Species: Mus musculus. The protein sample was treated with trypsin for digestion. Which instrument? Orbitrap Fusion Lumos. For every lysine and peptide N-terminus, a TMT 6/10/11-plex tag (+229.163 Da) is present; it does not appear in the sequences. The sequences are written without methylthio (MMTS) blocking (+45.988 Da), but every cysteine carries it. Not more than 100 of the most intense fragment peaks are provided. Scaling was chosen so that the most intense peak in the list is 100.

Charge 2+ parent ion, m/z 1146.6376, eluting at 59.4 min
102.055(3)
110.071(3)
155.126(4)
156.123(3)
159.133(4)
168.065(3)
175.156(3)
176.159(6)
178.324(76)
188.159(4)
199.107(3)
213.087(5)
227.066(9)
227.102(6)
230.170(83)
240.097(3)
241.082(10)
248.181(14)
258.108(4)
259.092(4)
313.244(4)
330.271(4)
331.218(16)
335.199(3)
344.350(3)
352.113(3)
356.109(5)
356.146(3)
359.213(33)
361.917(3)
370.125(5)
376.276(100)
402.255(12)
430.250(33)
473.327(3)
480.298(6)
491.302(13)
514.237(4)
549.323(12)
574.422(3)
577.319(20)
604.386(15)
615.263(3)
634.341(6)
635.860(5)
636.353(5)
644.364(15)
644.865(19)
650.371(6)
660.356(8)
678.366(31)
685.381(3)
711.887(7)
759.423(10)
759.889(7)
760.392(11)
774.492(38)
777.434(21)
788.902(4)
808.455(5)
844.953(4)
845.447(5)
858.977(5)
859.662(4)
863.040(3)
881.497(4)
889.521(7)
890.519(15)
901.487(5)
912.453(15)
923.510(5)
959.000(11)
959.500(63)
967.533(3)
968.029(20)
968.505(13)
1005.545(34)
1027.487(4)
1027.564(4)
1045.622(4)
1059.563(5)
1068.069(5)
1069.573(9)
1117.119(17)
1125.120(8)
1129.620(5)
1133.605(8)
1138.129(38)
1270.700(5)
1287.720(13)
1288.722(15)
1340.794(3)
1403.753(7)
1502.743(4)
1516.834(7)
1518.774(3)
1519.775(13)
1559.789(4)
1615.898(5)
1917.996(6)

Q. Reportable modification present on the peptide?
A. No modification to report.

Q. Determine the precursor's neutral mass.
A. (m/z − 1.00728) × 2 = 2291.261 Da.

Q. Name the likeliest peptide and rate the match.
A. {"EAFTVIDQNRDGIIDK": 0.99}

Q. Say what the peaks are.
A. immonium E (102.055), whole tag (230.170), a1 (331.218), b1 (359.213), y1 (376.276), a2 (402.255), b2 (430.250), y2 (491.302), int. DQNR (514.237), a3 (549.323), b3 (577.319), y3 (604.386), y9^2 (644.364), y9^2 13C (644.865), a4 (650.371), b4-H2O (660.356), b4 (678.366), b5-H2O (759.423), b11^2 (759.889), b11^2 13C (760.392), y5 (774.492), b5 (777.434), y6 (889.521), b6 (890.519), b14^2 (901.487), b15^2 (959.000), y15^2 (967.533), b7 (1005.545), y7 (1045.622), b8 (1133.605), prec-NH3^2 (1138.129), y9-NH3 (1270.700), y9 (1287.720), y9 13C (1288.722), b10 (1403.753), b11 (1518.774)

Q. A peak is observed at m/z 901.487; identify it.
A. The peak at m/z 901.487 comes from b14^2, that is, the first 14 residues (EAFTVIDQNRDGII), charge 2+.

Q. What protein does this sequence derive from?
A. Myosin regulatory light chain 11 (Myl11, P97457), residues 32 to 47 (other genes whose proteins hold it: 1).

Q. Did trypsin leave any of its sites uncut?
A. The missed-cleavage count is 1, with no cut after R10.

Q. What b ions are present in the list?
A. b1, b2, b3, b4, b5, b6, b7, b8, b10, b11, b14 and b15.